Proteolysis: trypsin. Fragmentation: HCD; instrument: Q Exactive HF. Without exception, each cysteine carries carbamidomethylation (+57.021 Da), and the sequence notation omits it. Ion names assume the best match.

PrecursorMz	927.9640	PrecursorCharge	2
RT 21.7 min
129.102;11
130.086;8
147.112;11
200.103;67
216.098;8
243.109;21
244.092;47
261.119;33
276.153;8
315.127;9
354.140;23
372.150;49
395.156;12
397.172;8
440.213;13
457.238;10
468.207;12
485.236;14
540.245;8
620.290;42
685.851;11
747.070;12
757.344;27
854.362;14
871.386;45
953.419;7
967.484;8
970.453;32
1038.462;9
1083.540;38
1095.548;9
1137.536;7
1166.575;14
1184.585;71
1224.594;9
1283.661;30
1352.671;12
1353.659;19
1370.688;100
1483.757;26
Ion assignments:
- 147.112: y1
- 276.153: y2
- 620.290: y5
- 757.344: y6
- 871.386: y7
- 970.453: y8
- 1083.540: y9
- 1184.585: y10
- 1283.661: y11
- 1370.688: y12
- 685.851: y12^2
- 1483.757: y13
- 244.092: b3
- 372.150: b4
- 485.236: b5
- 129.102: y1-H2O
- 130.086: y1-NH3
- 854.362: y7-NH3
- 953.419: y8-NH3
- 1166.575: y10-H2O
- 1352.671: y12-H2O
- 1353.659: y12-NH3
- 354.140: b4-H2O
- 468.207: b5-NH3
- 216.098: a3
- 457.238: a5
- 200.103: int. AQ
- 315.127: int. DAQ
Putative peptide: GDAQISVTLVNHSEQEK (prob. 0.99)
Formula: C77H127N23O30 | Monoisotopic mass: 1853.9119 Da | Precursor error: +0.8 ppm | Precursor neutral mass: 1853.913 Da | Order not shown by the fragments: G1-A3, S13-Q15